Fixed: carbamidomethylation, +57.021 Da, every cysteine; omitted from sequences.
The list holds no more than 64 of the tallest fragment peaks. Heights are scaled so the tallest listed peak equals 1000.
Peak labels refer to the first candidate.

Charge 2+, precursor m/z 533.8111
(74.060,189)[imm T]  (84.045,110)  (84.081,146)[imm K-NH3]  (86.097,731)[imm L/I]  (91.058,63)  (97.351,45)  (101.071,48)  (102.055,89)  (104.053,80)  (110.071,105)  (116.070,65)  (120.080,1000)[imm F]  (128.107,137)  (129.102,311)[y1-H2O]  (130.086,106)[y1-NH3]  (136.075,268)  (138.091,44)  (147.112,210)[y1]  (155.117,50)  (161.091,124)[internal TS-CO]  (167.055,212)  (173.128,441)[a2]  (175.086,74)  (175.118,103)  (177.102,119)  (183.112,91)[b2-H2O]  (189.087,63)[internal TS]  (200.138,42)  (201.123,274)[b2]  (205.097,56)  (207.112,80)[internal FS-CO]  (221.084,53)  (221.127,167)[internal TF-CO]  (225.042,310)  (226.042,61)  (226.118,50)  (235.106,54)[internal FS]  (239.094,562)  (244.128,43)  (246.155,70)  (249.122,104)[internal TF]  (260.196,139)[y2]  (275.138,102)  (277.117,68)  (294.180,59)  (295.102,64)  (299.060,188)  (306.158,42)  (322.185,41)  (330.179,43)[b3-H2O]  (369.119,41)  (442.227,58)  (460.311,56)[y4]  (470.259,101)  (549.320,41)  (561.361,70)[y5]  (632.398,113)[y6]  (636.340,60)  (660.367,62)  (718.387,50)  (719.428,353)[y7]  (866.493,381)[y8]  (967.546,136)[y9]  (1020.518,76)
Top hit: VTFSATSLLK (confidence 0.99)
Elemental formula: C49H83N11O15 | Monoisotopic mass: 1065.6070 Da | Mass error: +0.6 ppm | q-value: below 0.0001 | Protein: Acyl-CoA thioesterase 9 (ACOT9, A0A8C0N8K0) | Protein positions: 256-265 | Taxon: Canis lupus | Precursor neutral mass: 1065.608 Da

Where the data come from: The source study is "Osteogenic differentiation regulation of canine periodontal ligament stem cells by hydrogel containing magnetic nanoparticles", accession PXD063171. Source organism: Canis lupus lupus. The sample: material: periodontal ligament stem cells. The sample was digested using trypsin. The instrument in this experiment was Q Exactive.